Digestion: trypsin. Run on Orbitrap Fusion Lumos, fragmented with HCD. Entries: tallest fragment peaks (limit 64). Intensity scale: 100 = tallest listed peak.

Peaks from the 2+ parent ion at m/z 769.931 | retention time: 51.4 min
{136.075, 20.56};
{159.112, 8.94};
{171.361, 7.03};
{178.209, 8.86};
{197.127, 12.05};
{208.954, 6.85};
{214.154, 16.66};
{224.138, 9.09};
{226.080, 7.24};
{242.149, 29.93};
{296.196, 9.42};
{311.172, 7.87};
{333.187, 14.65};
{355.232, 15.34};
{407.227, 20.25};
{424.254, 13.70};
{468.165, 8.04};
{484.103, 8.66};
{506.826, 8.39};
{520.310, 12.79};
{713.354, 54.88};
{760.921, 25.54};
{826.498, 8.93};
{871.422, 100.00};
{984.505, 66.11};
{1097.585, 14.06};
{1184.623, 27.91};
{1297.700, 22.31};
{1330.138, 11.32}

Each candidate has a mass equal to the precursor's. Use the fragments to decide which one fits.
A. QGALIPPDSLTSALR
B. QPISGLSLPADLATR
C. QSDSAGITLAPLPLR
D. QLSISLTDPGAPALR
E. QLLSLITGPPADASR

Final answer: E, QLLSLITGPPADASR. Matched fragment ions of the b and y series: 0 for A, 0 for B, 0 for C, 3 for D and 10 for E.

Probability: 99%
Peak identities:
214.154	a(2)
224.138	b(2)-H2O
242.149	b(2)
333.187	y(3)
355.232	b(3)
424.254	b(4)-H2O
713.354	y(7)
760.921	precursor-H2O^2
826.498	b(8)
871.422	y(9)
984.505	y(10)
1097.585	y(11)
1184.623	y(12)
1297.700	y(13)